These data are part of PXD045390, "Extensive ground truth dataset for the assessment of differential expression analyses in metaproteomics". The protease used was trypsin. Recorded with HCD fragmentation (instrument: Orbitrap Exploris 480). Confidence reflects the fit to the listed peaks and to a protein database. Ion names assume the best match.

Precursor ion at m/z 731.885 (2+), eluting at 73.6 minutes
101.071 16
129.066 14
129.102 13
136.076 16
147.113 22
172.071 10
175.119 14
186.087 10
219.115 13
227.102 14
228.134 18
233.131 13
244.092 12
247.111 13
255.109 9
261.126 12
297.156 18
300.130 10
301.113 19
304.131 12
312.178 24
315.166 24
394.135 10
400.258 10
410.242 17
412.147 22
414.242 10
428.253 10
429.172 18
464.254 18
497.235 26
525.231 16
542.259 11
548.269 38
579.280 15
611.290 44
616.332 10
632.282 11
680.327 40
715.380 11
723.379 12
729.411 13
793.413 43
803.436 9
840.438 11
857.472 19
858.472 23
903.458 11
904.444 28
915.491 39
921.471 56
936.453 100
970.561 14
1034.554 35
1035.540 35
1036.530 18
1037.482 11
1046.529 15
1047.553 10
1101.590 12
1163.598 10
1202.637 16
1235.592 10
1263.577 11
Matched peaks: 175.119: y1+; 228.134: b2+; 297.156: b3-H2O+; 312.178: y2+; 315.166: b3+; 400.258: a4+; 410.242: b4-H2O+; 428.253: b4+; 611.290: y5+; 723.379: precursor-NH3++; 936.453: y8+
Suggested sequence: LNSIVPLDPSDHR 0.99
Molecular formula: C63H103N19O21; Explained intensity: 24%; Bonds covered: 7 of 12; Measured neutral mass: 1461.755 Da; Order taken from the database: L1-N2, P6-D8, P9-D11
Probable co-eluting peptide: GAGNEIQLTDGM[Oxidation]LK [z=2] - 129.066: b2+; 147.113: y1+; 186.087: b3+; 300.130: b4+; 429.172: b5+; 464.254: y4+; 542.259: b6+; 579.280: y5+; 680.327: y6+; 793.413: y7+; 921.471: y8+; 1034.554: y9+; 1163.598: y10+